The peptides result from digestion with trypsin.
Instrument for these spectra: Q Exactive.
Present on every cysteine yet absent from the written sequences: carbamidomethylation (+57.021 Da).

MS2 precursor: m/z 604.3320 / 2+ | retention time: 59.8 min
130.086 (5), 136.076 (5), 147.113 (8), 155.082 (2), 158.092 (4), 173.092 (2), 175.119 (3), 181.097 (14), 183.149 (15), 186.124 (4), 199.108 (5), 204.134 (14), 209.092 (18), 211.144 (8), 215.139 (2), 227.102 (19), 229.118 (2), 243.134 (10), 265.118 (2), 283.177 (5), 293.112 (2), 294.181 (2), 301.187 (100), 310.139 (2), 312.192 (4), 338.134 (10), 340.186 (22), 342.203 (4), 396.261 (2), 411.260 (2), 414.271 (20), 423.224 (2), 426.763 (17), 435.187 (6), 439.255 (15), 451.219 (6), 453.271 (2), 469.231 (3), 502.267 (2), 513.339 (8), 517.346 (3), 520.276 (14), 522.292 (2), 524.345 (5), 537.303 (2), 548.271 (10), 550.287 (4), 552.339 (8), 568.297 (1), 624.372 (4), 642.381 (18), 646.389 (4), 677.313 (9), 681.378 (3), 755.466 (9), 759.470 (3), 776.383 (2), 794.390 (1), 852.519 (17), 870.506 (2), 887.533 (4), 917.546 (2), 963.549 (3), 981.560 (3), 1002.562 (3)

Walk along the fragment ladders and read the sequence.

Precursor record: m/z 604.3320 | charge 2+ | neutral mass 1206.649 Da.

y ladder as read from the C-terminus, with water plus a proton (19.018) as the base:
y1 147.113: +128.095 = K
y2 204.134: +57.021 = G
y3 301.187: +97.053 = P
y4 414.271: +113.084 = L/I
y5 513.339: +99.068 = V
y6 642.381: +129.042 = E
y7 755.466: +113.085 = L/I
y8 852.519: +97.053 = P
y9 981.560: +129.041 = E
Interval from the last y ion to the full peptide (MH+): 226.10 = perhaps E + P (order unknown)

b series | from N-terminus | start H+ (1.007):
b2 227.102: +226.095 = perhaps E + P (order unknown)
b ion 794.390: +567.288 = an unresolved gap

That gives [226.095 Da]EPLEVLPGK; these steps do not settle the rest. Read L as L or I.

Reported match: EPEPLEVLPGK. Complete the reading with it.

EP accounts for the 226.095 gap (calc. 226.095).
Total: 1206.650 Da calculated, 1206.649 Da from the precursor.

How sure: very high, 99%
Fragment annotation: y1 at 147.113; y2 at 204.134; y3 at 301.187; y4 at 414.271; y5 at 513.339; y6 at 642.381; y7 at 755.466; y8 at 852.519; y8^2 at 426.763; y9 at 981.560; b2 at 227.102; b7 at 794.390; y1-NH3 at 130.086; y2-H2O at 186.124; y3-H2O at 283.177; y4-H2O at 396.261; y6-H2O at 624.372; y9-H2O at 963.549; b2-H2O at 209.092; b3-H2O at 338.134; b4-H2O at 435.187; b5-H2O at 548.271; b6-H2O at 677.313; b7-H2O at 776.383; a2 at 199.108; int. PG at 155.082; int. PL-CO at 183.149; int. PL at 211.144; int. LE-CO at 215.139; int. EV at 229.118; int. LE at 243.134; int. EPL at 340.186; int. LEV at 342.203; int. PLEV at 439.255; int. EPLE at 469.231; int. PLEVL at 552.339
Probable second peptide in the scan: NAYEESLDQLETLKR, 3+, precursor 603.64. Ions: y1 at 175.119; y4 at 517.346; y5 at 646.389; y6 at 759.470; y7 at 887.533; y8 at 1002.562